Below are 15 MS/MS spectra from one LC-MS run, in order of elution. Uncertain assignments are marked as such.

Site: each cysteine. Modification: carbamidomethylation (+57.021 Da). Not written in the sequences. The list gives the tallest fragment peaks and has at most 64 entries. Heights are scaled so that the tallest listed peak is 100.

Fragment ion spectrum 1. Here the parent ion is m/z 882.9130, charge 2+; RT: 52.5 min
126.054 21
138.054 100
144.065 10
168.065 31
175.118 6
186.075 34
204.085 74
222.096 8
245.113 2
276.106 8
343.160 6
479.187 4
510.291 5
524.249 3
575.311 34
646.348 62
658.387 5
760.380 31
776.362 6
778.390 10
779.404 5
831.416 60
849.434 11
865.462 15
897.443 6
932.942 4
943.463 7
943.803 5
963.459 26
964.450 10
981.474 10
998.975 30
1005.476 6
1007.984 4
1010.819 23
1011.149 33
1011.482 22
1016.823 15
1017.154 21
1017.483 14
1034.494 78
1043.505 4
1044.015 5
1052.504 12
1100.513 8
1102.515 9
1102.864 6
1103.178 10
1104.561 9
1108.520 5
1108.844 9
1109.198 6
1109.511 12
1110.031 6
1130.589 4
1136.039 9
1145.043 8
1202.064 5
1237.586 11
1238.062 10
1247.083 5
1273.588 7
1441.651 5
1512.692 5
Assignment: unidentified

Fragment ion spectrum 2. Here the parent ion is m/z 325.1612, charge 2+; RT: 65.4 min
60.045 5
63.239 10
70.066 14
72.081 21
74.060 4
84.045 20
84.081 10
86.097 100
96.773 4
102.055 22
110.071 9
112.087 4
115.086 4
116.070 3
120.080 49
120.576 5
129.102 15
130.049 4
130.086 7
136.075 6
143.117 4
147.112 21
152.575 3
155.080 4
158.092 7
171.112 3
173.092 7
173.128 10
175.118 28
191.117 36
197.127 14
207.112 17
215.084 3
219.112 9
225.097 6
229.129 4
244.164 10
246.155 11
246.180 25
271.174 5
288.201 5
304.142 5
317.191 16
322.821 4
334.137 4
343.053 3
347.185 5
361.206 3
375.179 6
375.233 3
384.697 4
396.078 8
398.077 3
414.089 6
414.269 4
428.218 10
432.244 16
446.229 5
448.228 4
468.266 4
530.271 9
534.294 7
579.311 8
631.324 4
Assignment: none found

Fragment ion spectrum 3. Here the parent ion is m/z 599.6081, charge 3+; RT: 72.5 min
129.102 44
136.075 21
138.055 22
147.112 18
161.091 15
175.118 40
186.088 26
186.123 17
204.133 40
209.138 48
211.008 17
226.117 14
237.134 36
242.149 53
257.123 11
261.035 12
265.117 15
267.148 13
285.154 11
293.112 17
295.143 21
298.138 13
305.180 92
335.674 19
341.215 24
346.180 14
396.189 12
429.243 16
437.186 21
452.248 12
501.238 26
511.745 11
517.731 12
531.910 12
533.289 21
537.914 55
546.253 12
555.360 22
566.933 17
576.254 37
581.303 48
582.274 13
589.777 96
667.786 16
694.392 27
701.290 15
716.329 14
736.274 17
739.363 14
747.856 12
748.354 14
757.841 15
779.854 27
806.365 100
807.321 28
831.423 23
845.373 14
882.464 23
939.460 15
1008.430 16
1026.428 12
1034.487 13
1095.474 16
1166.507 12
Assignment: unknown

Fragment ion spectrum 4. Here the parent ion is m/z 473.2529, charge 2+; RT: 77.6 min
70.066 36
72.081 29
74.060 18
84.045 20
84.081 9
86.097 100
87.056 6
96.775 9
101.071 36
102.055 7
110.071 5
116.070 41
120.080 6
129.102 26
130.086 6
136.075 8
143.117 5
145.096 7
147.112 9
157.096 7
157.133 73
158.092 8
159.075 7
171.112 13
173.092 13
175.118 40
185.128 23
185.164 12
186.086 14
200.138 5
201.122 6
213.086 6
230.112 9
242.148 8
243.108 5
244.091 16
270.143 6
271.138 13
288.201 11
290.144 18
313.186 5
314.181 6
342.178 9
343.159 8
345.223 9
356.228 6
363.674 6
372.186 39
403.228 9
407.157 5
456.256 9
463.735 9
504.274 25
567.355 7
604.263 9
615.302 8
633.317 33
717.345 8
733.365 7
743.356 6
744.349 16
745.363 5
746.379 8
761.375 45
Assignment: ALQETIDR
Reliability: 0.95
Elemental formula: C39H68N12O15
Mass error: -1.5 ppm
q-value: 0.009
Labelled peaks:
- Imm-L/I, 86.097
- a2, 157.133
- y6, 761.375
- y1, 175.118
- y6-H2O^2, 372.186
- Imm-Q, 101.071
- y5, 633.317
- y4, 504.274
- b2, 185.128
- Imm-E-H2O, 84.045
- Imm-T, 74.060
- y2, 290.144
- y6-NH3, 744.349
- y3, 403.228
- int. LQ, 242.148
- y1-NH3, 158.092
- y5-H2O, 615.302
- Imm-E, 102.055
- b3, 313.186

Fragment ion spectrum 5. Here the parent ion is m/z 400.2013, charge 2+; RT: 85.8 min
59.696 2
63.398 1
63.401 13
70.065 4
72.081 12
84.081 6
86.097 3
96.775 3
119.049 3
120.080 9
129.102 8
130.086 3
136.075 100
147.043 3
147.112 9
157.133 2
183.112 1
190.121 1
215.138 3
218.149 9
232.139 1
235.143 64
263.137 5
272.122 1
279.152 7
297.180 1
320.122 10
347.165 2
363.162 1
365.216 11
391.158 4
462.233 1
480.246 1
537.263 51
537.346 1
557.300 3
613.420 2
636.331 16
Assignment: YVGDFAK
Reliability: 0.98
Elemental formula: C38H54N8O11
Mass error: -3.9 ppm
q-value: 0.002
Labelled peaks:
- Imm-Y, 136.075
- a2, 235.143
- y5, 537.263
- y6, 636.331
- Imm-V, 72.081
- y3, 365.216
- int. GDF, 320.122
- y2, 218.149
- Imm-F, 120.080
- y1, 147.112
- y1-H2O, 129.102
- Imm-K-NH3, 84.081
- b2, 263.137
- int. GDFA, 391.158
- y1-NH3, 130.086
- int. VGD, 272.122
- y4-H2O, 462.233
- y4, 480.246

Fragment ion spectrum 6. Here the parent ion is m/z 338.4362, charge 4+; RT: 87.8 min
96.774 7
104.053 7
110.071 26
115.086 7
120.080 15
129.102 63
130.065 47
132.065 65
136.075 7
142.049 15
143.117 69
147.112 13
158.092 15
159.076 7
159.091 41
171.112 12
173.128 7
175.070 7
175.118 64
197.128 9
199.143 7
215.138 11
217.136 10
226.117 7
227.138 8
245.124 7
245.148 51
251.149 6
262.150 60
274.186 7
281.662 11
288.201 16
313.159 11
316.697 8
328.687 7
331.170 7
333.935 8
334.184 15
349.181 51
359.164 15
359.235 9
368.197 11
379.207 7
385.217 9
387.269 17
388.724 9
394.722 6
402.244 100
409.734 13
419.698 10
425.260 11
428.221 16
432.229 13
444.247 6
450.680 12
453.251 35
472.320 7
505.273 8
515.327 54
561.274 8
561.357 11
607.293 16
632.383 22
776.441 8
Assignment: GLKPVHWSPSSR
Reliability: 0.95
Elemental formula: C61H95N19O16
Mass error: -3.5 ppm
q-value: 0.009
Labelled peaks:
- a2, 143.117
- y1, 175.118
- y2, 262.150
- y3, 349.181
- Imm-W, 159.091
- b8^2, 453.251
- Imm-H, 110.071
- b6, 632.383
- y4-H2O, 428.221
- int. PVHWS, 607.293
- int. PVH, 334.184
- y1-NH3, 158.092
- b7^2, 409.734
- b2, 171.112
- y7-H2O^2, 419.698
- parent-H2O^4, 333.935
- b6^2, 316.697
- y2-NH3, 245.124
- y3-H2O, 331.170
- b8-H2O^2, 444.247

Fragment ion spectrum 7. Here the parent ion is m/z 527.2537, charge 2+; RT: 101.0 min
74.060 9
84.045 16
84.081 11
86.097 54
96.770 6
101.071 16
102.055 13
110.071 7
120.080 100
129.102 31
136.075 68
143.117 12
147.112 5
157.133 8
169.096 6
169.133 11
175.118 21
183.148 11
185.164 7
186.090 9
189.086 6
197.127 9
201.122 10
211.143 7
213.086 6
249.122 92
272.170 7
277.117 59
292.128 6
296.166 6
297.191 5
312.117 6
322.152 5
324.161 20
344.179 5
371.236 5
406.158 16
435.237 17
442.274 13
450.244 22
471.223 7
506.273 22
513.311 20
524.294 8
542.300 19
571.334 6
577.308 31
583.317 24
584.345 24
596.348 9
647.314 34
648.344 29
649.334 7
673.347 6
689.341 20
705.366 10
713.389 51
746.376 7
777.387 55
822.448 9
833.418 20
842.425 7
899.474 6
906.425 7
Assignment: FEEAASLMR
Reliability: 0.95
Elemental formula: C45H72N12O15S
Mass error: -3.1 ppm
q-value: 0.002
Labelled peaks:
- Imm-F, 120.080
- a2, 249.122
- b2, 277.117
- y7, 777.387
- Imm-L/I, 86.097
- y5, 577.308
- y6, 648.344
- y4, 506.273
- y1, 175.118
- Imm-E-H2O, 84.045
- b3, 406.158
- Imm-E, 102.055
- int. SL, 201.122
- y8, 906.425

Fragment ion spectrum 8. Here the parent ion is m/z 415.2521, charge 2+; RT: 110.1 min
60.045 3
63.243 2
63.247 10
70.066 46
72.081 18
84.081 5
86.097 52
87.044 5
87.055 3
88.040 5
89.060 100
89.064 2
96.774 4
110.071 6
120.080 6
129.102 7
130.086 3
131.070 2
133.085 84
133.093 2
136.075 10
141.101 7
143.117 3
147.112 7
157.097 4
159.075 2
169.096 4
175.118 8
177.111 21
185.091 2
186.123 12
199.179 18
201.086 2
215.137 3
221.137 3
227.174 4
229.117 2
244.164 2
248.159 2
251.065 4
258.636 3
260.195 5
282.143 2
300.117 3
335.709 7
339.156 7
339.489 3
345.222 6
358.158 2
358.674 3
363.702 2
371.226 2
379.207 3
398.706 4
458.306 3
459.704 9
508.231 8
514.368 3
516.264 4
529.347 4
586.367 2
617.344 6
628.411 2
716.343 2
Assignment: not identified

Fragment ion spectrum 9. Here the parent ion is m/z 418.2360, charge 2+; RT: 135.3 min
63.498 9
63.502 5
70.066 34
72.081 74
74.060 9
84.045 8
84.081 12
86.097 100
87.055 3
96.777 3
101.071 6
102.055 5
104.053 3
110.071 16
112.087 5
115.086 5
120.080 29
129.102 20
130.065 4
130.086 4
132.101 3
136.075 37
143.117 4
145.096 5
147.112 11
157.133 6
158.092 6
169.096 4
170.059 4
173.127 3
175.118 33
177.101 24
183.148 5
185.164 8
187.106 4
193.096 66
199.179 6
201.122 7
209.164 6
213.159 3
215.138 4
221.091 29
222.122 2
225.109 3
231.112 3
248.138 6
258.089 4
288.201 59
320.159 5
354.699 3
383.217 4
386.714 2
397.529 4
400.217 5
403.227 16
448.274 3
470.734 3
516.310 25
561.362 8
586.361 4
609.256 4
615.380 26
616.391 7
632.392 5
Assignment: GYVLDLR
Reliability: 0.65
Labelled peaks:
- Imm-L/I, 86.097
- Imm-V, 72.081
- a2, 193.096
- y2, 288.201
- Imm-Y, 136.075
- y1, 175.118
- b2, 221.091
- y5, 615.380
- y4, 516.310
- y3, 403.227
- int. VL-CO, 185.164
- y1-NH3, 158.092
- Imm-R-NH3, 112.087
- b3, 320.159
- int. VL, 213.159

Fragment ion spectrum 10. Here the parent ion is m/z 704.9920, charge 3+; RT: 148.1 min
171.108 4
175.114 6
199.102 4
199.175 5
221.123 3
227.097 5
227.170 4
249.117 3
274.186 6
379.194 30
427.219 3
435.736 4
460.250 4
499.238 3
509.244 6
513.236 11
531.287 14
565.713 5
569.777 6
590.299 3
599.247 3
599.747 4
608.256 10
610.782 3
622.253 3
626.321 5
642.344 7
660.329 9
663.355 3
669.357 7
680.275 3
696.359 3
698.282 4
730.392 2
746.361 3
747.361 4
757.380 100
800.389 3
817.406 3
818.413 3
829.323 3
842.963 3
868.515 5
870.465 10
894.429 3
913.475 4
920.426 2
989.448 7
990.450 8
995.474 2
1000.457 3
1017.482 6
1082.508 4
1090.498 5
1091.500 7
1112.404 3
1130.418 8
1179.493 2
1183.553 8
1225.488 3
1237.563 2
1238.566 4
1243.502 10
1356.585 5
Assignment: EM(+15.99)HQGVMEDGLLPEAGEVR
Reliability: 0.95
Elemental formula: C87H141N25O32S2
Mass error: -3.5 ppm
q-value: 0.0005
Labelled peaks:
- y7, 757.380
- y7^2, 379.194
- y5, 531.287
- b11, 1243.502
- y8, 870.465
- y6, 660.329
- b10, 1130.418
- y2, 274.186
- b10^2, 565.713
- b12, 1356.585
- y8^2, 435.736
- y4, 460.250
- b6, 698.282
- b6-H2O, 680.275
- b11^2, 622.253
- b11-H2O, 1225.488
- b10-H2O, 1112.404
- b7, 829.323
- y8-NH3^2, 427.219

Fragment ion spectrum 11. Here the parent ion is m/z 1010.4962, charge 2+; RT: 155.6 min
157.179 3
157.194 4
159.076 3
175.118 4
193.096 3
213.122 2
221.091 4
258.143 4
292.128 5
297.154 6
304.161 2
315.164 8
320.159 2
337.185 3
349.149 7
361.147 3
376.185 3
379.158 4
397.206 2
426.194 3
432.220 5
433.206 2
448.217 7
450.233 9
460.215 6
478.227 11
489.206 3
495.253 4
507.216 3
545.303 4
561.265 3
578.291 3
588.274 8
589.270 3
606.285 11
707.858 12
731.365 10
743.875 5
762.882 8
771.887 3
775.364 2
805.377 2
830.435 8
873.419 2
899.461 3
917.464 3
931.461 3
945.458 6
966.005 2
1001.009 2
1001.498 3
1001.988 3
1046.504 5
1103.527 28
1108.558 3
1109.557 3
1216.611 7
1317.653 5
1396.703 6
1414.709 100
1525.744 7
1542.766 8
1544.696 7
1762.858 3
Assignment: none found

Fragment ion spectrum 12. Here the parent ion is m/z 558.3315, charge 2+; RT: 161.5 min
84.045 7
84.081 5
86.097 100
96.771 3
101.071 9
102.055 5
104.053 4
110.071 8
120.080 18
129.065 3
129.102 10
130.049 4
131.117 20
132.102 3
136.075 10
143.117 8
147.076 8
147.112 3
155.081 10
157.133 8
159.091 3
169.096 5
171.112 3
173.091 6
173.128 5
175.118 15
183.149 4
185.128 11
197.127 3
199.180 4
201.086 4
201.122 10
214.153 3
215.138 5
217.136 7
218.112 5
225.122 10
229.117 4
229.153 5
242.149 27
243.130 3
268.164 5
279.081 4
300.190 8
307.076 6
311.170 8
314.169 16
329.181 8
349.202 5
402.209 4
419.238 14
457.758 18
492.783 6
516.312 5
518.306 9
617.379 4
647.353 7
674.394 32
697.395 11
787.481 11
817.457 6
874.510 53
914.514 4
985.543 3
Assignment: no peptide assigned

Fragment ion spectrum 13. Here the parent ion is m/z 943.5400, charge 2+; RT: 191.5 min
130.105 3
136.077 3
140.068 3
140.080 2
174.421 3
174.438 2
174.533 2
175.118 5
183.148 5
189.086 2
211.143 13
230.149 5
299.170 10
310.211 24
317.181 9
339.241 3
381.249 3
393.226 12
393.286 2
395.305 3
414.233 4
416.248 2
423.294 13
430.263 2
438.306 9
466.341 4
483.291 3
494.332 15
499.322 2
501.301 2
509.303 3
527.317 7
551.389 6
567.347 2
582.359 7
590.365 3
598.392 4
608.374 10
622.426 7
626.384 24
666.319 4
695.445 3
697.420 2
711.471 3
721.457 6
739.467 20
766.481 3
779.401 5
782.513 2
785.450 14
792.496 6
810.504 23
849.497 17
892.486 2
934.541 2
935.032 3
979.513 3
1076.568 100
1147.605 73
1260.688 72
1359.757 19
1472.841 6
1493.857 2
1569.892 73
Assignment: not identified

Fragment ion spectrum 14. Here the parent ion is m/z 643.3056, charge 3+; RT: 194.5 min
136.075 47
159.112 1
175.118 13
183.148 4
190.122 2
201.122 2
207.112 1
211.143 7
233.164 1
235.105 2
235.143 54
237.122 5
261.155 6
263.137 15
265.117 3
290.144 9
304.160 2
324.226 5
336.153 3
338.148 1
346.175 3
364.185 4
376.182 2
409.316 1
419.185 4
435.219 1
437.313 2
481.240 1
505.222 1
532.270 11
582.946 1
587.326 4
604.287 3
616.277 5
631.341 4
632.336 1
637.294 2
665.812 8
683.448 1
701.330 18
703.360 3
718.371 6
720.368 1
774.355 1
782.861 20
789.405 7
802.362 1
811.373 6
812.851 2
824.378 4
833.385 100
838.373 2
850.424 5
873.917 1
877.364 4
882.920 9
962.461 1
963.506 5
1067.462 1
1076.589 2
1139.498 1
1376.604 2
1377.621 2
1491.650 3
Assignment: no reliable match

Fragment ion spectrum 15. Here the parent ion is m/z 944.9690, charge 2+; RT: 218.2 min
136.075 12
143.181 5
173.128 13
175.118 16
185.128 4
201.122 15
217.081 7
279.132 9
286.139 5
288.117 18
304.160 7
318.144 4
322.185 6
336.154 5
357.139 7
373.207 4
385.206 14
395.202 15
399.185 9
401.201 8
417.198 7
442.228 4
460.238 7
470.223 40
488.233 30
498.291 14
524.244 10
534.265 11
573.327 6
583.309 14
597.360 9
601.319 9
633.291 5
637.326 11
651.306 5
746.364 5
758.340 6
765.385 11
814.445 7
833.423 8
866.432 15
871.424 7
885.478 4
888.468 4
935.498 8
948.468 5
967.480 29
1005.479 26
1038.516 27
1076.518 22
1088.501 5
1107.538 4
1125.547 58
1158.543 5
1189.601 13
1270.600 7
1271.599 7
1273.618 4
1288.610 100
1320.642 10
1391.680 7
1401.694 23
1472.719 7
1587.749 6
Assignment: unidentified

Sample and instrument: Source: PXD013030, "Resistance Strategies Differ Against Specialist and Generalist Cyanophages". Recorded for this sample: organism: Synechococcus; treatment: cyanophage infection. Proteins were proteolysed with trypsin. Acquired on Q Exactive with HCD.